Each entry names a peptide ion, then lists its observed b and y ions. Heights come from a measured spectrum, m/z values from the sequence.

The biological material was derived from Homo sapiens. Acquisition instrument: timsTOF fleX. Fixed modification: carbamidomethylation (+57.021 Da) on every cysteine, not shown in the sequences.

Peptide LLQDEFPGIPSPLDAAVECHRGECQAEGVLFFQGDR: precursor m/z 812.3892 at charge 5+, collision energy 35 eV
347.167 64 y3
355.234 54 b3
385.185 100 y6^2+
441.727 81 y7^2+
470.261 40 b4
475.226 66 y4
599.304 94 b5
622.294 77 y5
746.372 27 b6
763.856 82 y13^2+
769.363 83 y6
882.447 42 y7
900.446 43 b8
981.515 37 y8
1013.530 51 b9
1038.537 31 y9
1083.484 53 y18^2+
1197.539 32 y20^2+
1526.706 32 y13

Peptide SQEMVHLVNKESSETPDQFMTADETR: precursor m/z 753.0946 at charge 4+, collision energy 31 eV
520.236 37 y4
549.748 35 y9^2+
591.273 33 y5
655.788 32 y11^2+
691.840 30 b12^2+
692.321 100 y6
735.356 28 b13^2+
799.878 45 b14^2+
823.361 56 y7
825.392 37 b7
850.401 27 b15^2+
924.461 4 b8
956.441 23 b17^2+
970.430 25 y8
1020.471 36 b18^2+
1038.504 22 b9
1094.005 33 b19^2+
1159.525 19 b20^2+
1303.081 24 b23^2+

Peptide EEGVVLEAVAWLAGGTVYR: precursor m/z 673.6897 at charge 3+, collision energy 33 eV
415.182 25 b4
514.251 5 b5
538.298 51 y4
595.320 22 y5
627.335 4 b6
652.341 49 y6
723.378 100 y7
827.415 34 b8
836.462 20 y8
926.483 17 b9
997.520 21 b10
1022.542 27 y9
1093.579 20 y10
1183.599 25 b11

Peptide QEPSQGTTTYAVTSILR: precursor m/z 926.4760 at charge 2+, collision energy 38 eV
442.193 94 b4
488.319 44 y4
570.252 96 b5
589.367 49 y5
688.435 66 y6
728.321 77 b7
759.472 97 y7
922.536 41 y8
1023.583 49 y9
1124.631 31 y10
1164.517 56 b11
1225.679 100 y11
1263.585 42 b12
1282.700 14 y12
1410.759 86 y13

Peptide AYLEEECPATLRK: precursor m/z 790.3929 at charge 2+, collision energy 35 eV
303.214 100 y2
348.192 80 b3
477.234 18 b4
685.436 45 y6
735.320 83 b6
845.466 62 y7
895.350 56 b7
974.509 62 y8
1103.551 35 y9
1164.488 83 b10
1232.594 50 y10
1345.678 42 y11

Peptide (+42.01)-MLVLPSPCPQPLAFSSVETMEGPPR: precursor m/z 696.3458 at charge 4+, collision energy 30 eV
272.172 75 y2
369.224 41 y3
499.295 95 b4
595.280 100 y11^2+
596.348 19 b5
686.329 62 y6
809.401 56 y15^2+
921.956 33 y17^2+
940.463 50 b8
1037.516 29 b9
1094.014 69 y20^2+
1142.541 31 y21^2+
1189.552 31 y11
1336.620 7 y12

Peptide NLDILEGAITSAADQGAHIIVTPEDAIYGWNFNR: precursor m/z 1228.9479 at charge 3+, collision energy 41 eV
343.161 100 b3
436.230 80 y3
550.273 79 y4
698.372 29 b6
793.374 36 y6
826.430 56 b8
939.515 45 b9
945.981 72 b19^2+
956.437 61 y7
1002.523 52 b20^2+
1040.562 46 b10
1052.058 57 b21^2+
1087.045 91 y19^2+
1102.582 76 b22^2+
1198.631 45 b12
1208.588 69 y21^2+
1244.106 67 y22^2+
1269.668 46 b13
1279.625 37 y23^2+
1558.757 40 y29^2+
1582.729 35 y13

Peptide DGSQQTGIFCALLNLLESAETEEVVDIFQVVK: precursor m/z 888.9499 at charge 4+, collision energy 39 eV
246.181 21 y2
260.088 24 b3
345.250 11 y3
388.146 34 b4
473.308 16 y4
474.282 30 y8^2+
516.205 25 b5
523.816 28 y9^2+
588.337 23 y10^2+
617.253 40 b6
620.377 78 y5
652.858 20 y11^2+
674.274 36 b7
703.382 9 y12^2+
733.461 40 y6
787.358 54 b8
848.488 100 y7
911.459 33 y16^2+
934.427 48 b9
947.556 72 y8
968.002 14 y17^2+
1024.544 6 y18^2+
1046.625 30 y9
1081.565 3 y19^2+
1094.457 15 b10
1138.107 24 y20^2+
1165.494 32 b11
1175.667 19 y10
1194.649 17 y21^2+
1278.578 14 b12
1304.710 18 y11
1310.183 12 y23^2+
1391.662 22 b13
1405.757 4 y12
1505.705 8 b14
1534.800 11 y13
1618.789 11 b15

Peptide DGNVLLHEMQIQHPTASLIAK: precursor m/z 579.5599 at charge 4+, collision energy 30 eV
287.099 47 b3
400.747 97 y8^2+
469.277 51 y9^2+
505.242 100 b9^2+
533.306 44 y10^2+
589.848 35 y11^2+
602.387 32 y6
653.878 66 y12^2+
703.435 98 y7
719.398 50 y13^2+
749.394 64 b7
783.919 53 y14^2+
800.488 37 y8
852.448 75 y15^2+
908.991 49 y16^2+
937.547 78 y9
1065.605 52 y10
1100.599 20 y20^2+
1178.689 43 y11

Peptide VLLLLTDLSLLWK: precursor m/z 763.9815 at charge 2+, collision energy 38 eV
326.244 88 b3
439.328 100 b4
446.276 63 y3
552.412 46 b5
559.360 32 y4
646.392 43 y5
653.460 90 b6
759.476 61 y6
874.503 25 y7
881.571 12 b8
975.551 43 y8
1088.635 44 y9
1201.719 21 y10
1314.803 31 y11

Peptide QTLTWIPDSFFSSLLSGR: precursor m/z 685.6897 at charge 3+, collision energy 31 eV
319.172 100 y3
343.198 57 b3
432.257 22 y4
433.740 90 y8^2+
444.245 40 b4
545.341 71 y5
630.325 51 b5
632.373 40 y6
656.830 52 y12^2+
719.405 81 y7
743.409 99 b6
840.461 50 b7
866.473 98 y8
955.488 36 b8
1013.541 22 y9
1042.520 48 b9
1100.573 16 y10
1189.589 22 b10
1312.653 9 y12

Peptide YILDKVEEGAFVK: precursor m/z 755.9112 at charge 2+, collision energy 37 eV
390.239 25 b3
505.266 55 b4
521.308 26 y5
633.361 47 b5
650.351 24 y6
732.429 9 b6
779.393 100 y7
861.472 21 b7
878.462 74 y8
1006.557 63 y9
1118.573 42 b10
1121.584 39 y10
1234.668 62 y11
1265.641 9 b11

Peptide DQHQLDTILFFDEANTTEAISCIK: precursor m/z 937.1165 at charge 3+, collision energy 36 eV
260.197 61 y2
419.688 95 b7^2+
420.228 46 y3
476.230 59 b8^2+
507.260 100 y4
511.763 71 y9^2+
532.772 75 b9^2+
568.784 38 y10^2+
606.306 65 b10^2+
620.344 57 y5
622.294 23 b5
691.381 21 y6
737.321 21 b6
737.354 52 b12^2+
799.872 46 y14^2+
801.875 60 b13^2+
820.423 33 y7
837.394 51 b14^2+
873.406 32 y15^2+
894.415 87 b15^2+
921.471 29 y8
929.948 31 y16^2+
944.939 62 b16^2+
951.453 56 b8
986.490 38 y17^2+
1022.519 19 y9
1059.984 50 b18^2+
1064.537 46 b9
1095.503 50 b19^2+
1136.562 88 y10
1152.045 55 b20^2+
1195.561 16 b21^2+
1207.599 30 y11
1211.605 6 b10
1275.576 21 b22^2+
1332.118 6 b23^2+
1336.641 34 y12
1358.674 46 b11
1473.701 81 b12